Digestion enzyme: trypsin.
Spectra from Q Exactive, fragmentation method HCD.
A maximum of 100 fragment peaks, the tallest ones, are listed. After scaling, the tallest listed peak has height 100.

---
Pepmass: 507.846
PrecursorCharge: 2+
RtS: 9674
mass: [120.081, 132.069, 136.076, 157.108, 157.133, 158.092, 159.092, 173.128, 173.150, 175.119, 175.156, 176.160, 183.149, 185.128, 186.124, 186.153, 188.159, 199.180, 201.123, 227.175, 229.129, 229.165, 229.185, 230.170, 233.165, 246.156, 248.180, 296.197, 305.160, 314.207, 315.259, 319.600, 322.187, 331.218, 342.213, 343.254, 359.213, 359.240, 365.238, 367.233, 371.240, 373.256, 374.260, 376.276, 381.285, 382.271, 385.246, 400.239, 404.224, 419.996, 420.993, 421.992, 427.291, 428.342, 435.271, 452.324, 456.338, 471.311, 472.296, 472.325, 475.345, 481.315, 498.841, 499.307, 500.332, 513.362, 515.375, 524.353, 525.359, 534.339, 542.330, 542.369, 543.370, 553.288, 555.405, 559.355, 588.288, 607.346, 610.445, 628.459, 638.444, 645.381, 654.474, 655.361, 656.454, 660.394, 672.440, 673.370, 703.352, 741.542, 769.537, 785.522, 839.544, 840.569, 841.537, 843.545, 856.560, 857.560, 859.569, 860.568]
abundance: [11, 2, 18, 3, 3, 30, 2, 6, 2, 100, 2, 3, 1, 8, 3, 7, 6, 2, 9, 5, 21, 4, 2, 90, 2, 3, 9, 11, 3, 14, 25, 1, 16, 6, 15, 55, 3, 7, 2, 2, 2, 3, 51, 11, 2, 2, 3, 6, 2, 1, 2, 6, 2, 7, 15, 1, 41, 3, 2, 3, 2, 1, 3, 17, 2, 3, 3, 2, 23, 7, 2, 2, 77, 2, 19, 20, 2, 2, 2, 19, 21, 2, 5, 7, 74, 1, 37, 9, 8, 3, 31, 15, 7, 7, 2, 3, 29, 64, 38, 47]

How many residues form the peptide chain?
A total of 7 residues.

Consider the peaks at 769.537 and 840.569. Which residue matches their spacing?
The interval measures 71.032 and matches alanine (A), residue mass 71.037.

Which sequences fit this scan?
* (tmt)-LISLLAR | firm, 99%

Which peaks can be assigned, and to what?
157.108 = y1-H2O | 157.133 = int LA-CO | 158.092 = y1-NH3 | 173.128 = int IS-CO | 175.119 = y1 | 185.128 = int LA | 199.180 = int LL-CO | 201.123 = int IS | 227.175 = int LL | 229.129 = y2-NH3 | 230.170 = intact tag | 246.156 = y2 | 296.197 = int ISL-H2O | 314.207 = int ISL | 315.259 = a1 | 342.213 = y3-NH3 | 343.254 = b1 | 359.240 = y3 | 385.246 = int SLLA | 427.291 = int ISLL | 428.342 = a2 | 456.338 = b2 | 472.325 = y4 | 498.841 = precursor-H2O^2 | 515.375 = a3 | 525.359 = b3-H2O | 542.330 = y5-NH3 | 543.370 = b3 | 559.355 = y5 | 628.459 = a4 | 638.444 = b4-H2O | 656.454 = b4 | 672.440 = y6 | 741.542 = a5 | 769.537 = b5 | 840.569 = b6

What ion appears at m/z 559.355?
m/z 559.355 is due to y5, that is, the last 5 residues (SLLAR), charge 1+.